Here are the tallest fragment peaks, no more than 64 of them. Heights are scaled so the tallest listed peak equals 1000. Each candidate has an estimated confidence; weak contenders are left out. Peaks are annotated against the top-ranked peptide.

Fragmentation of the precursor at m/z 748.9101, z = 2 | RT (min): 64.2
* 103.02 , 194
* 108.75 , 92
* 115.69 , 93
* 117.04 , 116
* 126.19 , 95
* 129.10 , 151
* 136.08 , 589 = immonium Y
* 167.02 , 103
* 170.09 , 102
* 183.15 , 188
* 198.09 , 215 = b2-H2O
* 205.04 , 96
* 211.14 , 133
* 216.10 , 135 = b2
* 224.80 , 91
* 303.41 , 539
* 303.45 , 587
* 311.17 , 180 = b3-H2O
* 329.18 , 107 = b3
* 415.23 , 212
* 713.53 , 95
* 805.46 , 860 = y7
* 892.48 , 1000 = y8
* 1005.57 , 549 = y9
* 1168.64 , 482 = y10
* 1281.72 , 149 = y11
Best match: QSIYLSPFVTVSR - 90%
Modifications: none; Theoretical neutral mass: 1495.8035 Da; Bond coverage: 5 of 12; Taxon: Drosophila virilis; Precursor neutral mass: 1495.806 Da; Order not shown by the fragments: Q1-S2, P7-R13

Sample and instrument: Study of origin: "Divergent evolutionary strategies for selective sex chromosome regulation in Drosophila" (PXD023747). The sample comes from Drosophila virilis. FLAG pull-down; on-bead trypsin digestion, reduction, alkylation, desalting; Ultimate 3000 nanoLC, 15 cm ReproSil C18-AQ column, 50-min acetonitrile gradient; Q Exactive HF, data-dependent top-10 acquisition, label-free. The sample: treatment: FLAG pull-down of MSL2vir-FLAG; extract: anti-FLAG affinity purification, on-bead tryptic digest. The proteins underwent trypsin digestion. Fragmentation was carried out by HCD, with Q Exactive HF as the instrument.